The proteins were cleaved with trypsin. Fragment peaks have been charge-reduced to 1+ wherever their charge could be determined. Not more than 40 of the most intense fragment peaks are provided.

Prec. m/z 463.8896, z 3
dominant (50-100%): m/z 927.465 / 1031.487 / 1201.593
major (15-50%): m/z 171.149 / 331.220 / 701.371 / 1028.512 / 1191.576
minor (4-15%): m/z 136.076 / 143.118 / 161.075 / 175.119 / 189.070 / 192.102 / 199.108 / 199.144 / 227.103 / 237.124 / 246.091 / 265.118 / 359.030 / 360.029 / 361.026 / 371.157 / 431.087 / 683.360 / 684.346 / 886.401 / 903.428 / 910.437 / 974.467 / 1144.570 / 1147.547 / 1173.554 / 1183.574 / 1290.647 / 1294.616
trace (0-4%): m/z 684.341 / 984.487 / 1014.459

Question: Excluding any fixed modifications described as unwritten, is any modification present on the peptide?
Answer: The answer is no.

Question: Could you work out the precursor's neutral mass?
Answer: The calculation (m/z − 1.00728) × 3 returns 1388.647 Da.

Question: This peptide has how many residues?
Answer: Its length is 14 residues.

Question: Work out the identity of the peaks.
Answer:
m/z 175.12: y1
m/z 331.22: y2
m/z 903.43: y8
m/z 974.47: y9
m/z 1031.49: y10
m/z 1144.57: y11
m/z 1201.59: y12
m/z 189.07: b2
m/z 246.09: b3
m/z 886.40: y8-NH3
m/z 1014.46: y10-NH3
m/z 1183.57: y12-H2O
m/z 161.08: a2

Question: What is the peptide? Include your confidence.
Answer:
1) GMGLGAGGAEEERR (99%)